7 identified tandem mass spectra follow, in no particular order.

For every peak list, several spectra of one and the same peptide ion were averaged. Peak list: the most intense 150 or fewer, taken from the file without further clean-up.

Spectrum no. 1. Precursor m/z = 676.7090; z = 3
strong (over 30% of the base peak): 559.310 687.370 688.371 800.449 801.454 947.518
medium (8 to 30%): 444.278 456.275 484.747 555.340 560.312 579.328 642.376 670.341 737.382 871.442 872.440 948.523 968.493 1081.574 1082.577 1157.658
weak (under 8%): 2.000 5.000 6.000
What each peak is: 444.278 = y4, 559.310 = y5 +D, 687.370 = y6 +Q, 800.449 = y7 +L, 947.518 = y8 +F, 1157.658 = y10 +PL, 579.328 = y10++, 737.382 = y13++ +SND, 456.275 = b5, 555.340 = b6 +V, 642.376 = b7 +S, 871.442 = b9 +ND, 968.493 = b10 +P, 1081.574 = b11 +L, 670.341 = y6-NH3, 560.312 = y5 isotope, 688.371 = y6 isotope, 801.454 = y7 isotope, 872.440 = b9 isotope, 948.523 = y8 isotope, 1082.577 = b11 isotope
Possible identities: {"LTAAVVSNDPLFLQDVLGR": "99%"}

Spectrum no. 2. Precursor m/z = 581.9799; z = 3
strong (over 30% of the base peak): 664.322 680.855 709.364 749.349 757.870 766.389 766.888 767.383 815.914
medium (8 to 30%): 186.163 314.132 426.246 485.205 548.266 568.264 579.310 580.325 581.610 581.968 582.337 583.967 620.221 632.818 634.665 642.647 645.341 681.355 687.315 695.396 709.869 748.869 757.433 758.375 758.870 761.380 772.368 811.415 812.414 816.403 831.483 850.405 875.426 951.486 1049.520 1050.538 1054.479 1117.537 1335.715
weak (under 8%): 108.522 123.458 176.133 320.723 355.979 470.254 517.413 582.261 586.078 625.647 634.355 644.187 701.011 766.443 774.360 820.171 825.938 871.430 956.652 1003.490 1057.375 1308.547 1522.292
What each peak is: 811.415 = y6, 1049.520 = y8 +TH, 680.855 = y11++ +PTI, 709.364 = y12++ +G, 766.389 = y13++ +N, 815.914 = y14++ +V, 757.870 = y13-NH3++, 681.355 = y11++ isotope, 709.869 = y12++ isotope, 758.375 = y13-NH3++ isotope, 758.870 = y13-NH3++ 2nd isotope, 766.888 = y13++ isotope, 767.383 = y13++ 2nd isotope, 812.414 = y6 isotope, 816.403 = y14++ isotope
Possible identities: {"LVNGPTITHFWSMLK": "90%"}

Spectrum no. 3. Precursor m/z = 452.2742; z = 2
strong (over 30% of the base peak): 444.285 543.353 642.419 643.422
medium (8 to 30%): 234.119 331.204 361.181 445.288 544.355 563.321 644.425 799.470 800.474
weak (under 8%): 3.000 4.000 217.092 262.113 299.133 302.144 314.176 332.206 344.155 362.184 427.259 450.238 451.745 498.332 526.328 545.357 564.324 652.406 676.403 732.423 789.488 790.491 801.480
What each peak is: 331.204 = y3 +VGR, 444.285 = y4 +L, 543.353 = y5 +V, 642.419 = y6 +V, 789.488 = y7 +F, 262.113 = b2 +NF, 361.181 = b3 +V, 314.176 = y3-NH3, 427.259 = y4-NH3, 526.328 = y5-NH3, 344.155 = b3-NH3, 234.119 = a2, 332.206 = y3 isotope, 362.184 = b3 isotope, 445.288 = y4 isotope, 544.355 = y5 isotope, 545.357 = y5 2nd isotope, 643.422 = y6 isotope, 644.425 = y6 2nd isotope, 790.491 = y7 isotope
Possible identities: {"NFVVLVGR": "99%"}

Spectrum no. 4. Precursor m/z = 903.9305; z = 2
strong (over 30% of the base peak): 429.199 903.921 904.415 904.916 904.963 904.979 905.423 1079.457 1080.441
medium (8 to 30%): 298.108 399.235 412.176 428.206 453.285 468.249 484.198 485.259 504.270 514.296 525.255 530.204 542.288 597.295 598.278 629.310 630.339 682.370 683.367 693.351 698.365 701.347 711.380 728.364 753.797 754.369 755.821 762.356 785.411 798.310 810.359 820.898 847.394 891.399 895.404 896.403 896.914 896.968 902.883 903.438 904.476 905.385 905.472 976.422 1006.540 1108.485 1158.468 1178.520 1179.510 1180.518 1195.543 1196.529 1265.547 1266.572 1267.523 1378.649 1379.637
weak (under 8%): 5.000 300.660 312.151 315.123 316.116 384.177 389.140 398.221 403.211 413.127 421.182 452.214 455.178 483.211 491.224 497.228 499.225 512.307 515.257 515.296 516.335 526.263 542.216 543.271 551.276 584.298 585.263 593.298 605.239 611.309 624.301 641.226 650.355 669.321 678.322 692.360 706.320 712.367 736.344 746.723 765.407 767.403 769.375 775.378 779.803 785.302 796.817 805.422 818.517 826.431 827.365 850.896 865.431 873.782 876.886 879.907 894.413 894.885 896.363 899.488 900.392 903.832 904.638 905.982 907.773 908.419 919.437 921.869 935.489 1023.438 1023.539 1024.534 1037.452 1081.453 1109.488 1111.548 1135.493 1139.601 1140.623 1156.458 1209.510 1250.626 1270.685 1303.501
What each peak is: 504.270 = y4, 762.356 = y6 +EE, 891.399 = y7 +E, 1079.457 = y9 +GM, 1178.520 = y10 +V, 1265.547 = y11 +S, 1378.649 = y12 +I, 316.116 = b4, 429.199 = b5 +I, 542.288 = b6 +I, 629.310 = b7 +S, 728.364 = b8 +V, 785.411 = b9 +G, 298.108 = b4-H2O, 412.176 = b5-NH3, 525.255 = b6-NH3, 611.309 = b7-H2O, 711.380 = b8-NH3, 767.403 = b9-H2O, 514.296 = a6, 895.404 = parent-NH3++, 903.921 = parent++, 515.296 = a6 isotope, 526.263 = b6-NH3 isotope, 904.415 = parent++ isotope, 904.916 = parent++ 2nd isotope, 1179.510 = y10 isotope, 1180.518 = y10 2nd isotope, 1379.637 = y12 isotope
Possible identities: {"NGSGIISVGMEEEDLTR": "99%"}

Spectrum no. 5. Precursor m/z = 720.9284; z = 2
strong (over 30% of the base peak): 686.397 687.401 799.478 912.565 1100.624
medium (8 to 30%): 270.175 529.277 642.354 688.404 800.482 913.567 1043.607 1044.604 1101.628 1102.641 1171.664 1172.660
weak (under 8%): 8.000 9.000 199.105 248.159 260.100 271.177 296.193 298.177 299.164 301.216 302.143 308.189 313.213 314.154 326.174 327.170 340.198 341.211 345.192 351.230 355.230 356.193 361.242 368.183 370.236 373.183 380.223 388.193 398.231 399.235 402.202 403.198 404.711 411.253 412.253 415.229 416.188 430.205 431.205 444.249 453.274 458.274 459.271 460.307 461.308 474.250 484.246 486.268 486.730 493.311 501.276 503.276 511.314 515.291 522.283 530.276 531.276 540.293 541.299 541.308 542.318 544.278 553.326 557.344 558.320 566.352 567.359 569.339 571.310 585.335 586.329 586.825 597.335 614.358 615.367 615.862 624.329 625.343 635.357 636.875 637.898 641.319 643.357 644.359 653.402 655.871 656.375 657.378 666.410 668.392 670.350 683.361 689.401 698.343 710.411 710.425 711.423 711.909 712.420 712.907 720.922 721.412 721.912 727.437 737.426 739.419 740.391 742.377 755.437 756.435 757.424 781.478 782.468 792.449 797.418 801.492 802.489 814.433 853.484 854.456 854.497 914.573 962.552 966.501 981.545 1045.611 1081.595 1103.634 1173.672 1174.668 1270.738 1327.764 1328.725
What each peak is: 248.159 = y2 +TK, 361.242 = y3 +L, 460.307 = y4 +V, 686.397 = y6 +PE, 799.478 = y7 +I, 912.565 = y8 +L, 1043.607 = y9 +M, 1100.624 = y10 +G, 1171.664 = y11 +A, 586.329 = y11++, 1270.738 = y12 +V, 1327.764 = y13 +G, 270.175 = b3 +LGV, 341.211 = b4 +A, 398.231 = b5 +G, 529.277 = b6 +M, 642.354 = b7 +L, 755.437 = b8 +I, 981.545 = b10 +PE, 668.392 = y6-H2O, 781.478 = y7-H2O, 782.468 = y7-NH3, 542.318 = y10-NH3++, 655.871 = y13-NH3++, 380.223 = b5-H2O, 624.329 = b7-H2O, 737.426 = b8-H2O, 370.236 = a5, 501.276 = a6, 614.358 = a7, 727.437 = a8, 711.909 = parent-H2O++, 712.420 = parent-NH3++, 720.922 = parent++, 260.100 = internal AGM, 373.183 = internal AGML, 415.229 = internal GMLI, 540.293 = internal PEVLT, 271.177 = b3 isotope, 399.235 = b5 isotope, 461.308 = y4 isotope, 530.276 = b6 isotope, 541.299 = internal PEVLT isotope, 586.825 = y11++ isotope, 615.367 = a7 isotope, 643.357 = b7 isotope, 644.359 = b7 2nd isotope, 687.401 = y6 isotope, 688.404 = y6 2nd isotope, 689.401 = y6 3rd isotope, 721.412 = parent++ isotope, 721.912 = parent++ 2nd isotope, 756.435 = b8 isotope, 800.482 = y7 isotope, 801.492 = y7 2nd isotope, 802.489 = y7 3rd isotope, 913.567 = y8 isotope, 914.573 = y8 2nd isotope, 1044.604 = y9 isotope, 1045.611 = y9 2nd isotope, 1101.628 = y10 isotope, 1102.641 = y10 2nd isotope, 1103.634 = y10 3rd isotope, 1172.660 = y11 isotope, 1173.672 = y11 2nd isotope, 1174.668 = y11 3rd isotope
Possible identities: {"LGVAGMLIPEVLTK": "99%"}

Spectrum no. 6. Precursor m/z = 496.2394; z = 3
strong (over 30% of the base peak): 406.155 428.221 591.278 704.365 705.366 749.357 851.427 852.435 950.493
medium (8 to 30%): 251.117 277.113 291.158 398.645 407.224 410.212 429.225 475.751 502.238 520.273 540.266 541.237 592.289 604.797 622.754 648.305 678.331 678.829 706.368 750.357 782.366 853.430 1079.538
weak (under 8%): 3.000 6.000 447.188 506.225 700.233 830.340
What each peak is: 291.158 = y3 +GSK, 428.221 = y4 +H, 591.278 = y5 +Y, 704.365 = y6 +I, 851.427 = y7 +F, 950.493 = y8 +V, 475.751 = y8++, 1079.538 = y9 +E, 540.266 = y9++, 604.797 = y10++ +E, 678.331 = y11++ +F, 410.212 = y4-H2O, 251.117 = a2, 277.113 = internal FE, 406.155 = internal FEE, 429.225 = y4 isotope, 592.289 = y5 isotope, 678.829 = y11++ isotope, 705.366 = y6 isotope, 706.368 = y6 2nd isotope, 852.435 = y7 isotope, 853.430 = y7 2nd isotope
Possible identities: {"MFEEVFIYHGSK": "99%"}

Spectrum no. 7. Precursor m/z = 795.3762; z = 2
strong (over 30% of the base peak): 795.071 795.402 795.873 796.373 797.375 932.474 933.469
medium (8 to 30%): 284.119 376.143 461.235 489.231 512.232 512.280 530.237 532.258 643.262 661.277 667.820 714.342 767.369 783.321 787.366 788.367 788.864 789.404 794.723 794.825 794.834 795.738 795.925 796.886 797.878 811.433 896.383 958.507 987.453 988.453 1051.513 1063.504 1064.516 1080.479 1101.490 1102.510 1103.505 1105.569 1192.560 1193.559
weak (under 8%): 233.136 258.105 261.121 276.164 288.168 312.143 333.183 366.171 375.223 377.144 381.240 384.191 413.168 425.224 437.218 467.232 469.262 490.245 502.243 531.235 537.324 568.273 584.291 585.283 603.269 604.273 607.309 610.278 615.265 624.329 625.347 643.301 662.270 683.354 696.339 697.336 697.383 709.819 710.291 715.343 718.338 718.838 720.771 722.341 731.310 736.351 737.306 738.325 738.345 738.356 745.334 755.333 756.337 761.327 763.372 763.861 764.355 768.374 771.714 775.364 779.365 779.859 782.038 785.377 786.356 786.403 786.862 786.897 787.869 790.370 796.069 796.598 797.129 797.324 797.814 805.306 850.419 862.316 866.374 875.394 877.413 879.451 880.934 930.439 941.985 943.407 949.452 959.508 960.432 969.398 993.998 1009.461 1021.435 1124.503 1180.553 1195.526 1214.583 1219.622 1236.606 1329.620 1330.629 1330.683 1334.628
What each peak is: 276.164 = y2 +TR, 696.339 = y5 +C[Carbamidomethyl]FL, 767.369 = y6 +A, 384.191 = y6++, 930.439 = y7 +Y, 987.453 = y8 +G, 1101.490 = y9 +N, 1214.583 = y10 +I, 1329.620 = y11 +D, 261.121 = b2 +M[Oxidation]I, 376.143 = b3 +D, 489.231 = b4 +I, 603.269 = b5 +N, 643.262 = b6-NH3, 461.235 = a4, 763.372 = parent-CH4SO++, 786.356 = parent-H2O++, 786.862 = parent-NH3++, 377.144 = b3 isotope, 604.273 = b5 isotope, 763.861 = parent-CH4SO++ isotope, 764.355 = parent-CH4SO++ 2nd isotope, 768.374 = y6 isotope, 787.366 = parent-NH3++ isotope, 787.869 = parent-NH3++ 2nd isotope, 988.453 = y8 isotope, 1102.510 = y9 isotope, 1103.505 = y9 2nd isotope, 1330.629 = y11 isotope
Possible identities: {"M[Oxidation]IDINGYAC[Carbamidomethyl]FLTR": "99%"}

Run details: Source organism: Zea mays. Fragmentation | CID.